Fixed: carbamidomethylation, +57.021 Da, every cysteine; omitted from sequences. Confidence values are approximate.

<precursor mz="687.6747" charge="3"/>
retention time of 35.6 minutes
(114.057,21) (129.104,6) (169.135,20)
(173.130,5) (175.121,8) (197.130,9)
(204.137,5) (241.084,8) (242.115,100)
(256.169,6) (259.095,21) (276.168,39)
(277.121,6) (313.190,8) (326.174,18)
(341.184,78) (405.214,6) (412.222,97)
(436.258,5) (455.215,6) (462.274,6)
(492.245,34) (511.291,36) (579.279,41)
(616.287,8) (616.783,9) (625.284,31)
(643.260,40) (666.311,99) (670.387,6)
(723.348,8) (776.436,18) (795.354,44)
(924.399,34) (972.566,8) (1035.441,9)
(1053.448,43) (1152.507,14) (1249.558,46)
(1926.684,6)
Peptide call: [Acetyl]-AQVAVSTLPVEEESSSETR
Conf.: 99%
Molecular formula: C85H141N23O36
Error: +5.5 ppm
Explained intensity: 88%
Precursor neutral mass: 2060.002 Da
Residues whose order the peaks leave open: S6-L8
Marked peaks:
b1 114.06
internal-PV-28 169.14
y1 175.12
internal-PV 197.13
internal-EE-18 241.08
b2 242.12
internal-EE 259.10
y2 276.17
a3 313.19
internal-PVE 326.17
b3 341.18
y3 405.21
b4 412.22
internal-PVEE 455.22
y4 492.25
b5 511.29
y5 579.28
y11-18^2+ 616.29
y11-18^2+ iso1 616.78
y11^2+ 625.28
y6 666.31
y13-18^2+ 723.35
y7 795.35
y8 924.40
y9-18 1035.44
y9 1053.45
y10 1152.51
y11 1249.56

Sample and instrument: This one is from Homo sapiens. The protease used was trypsin. Fragmentation technique: HCD.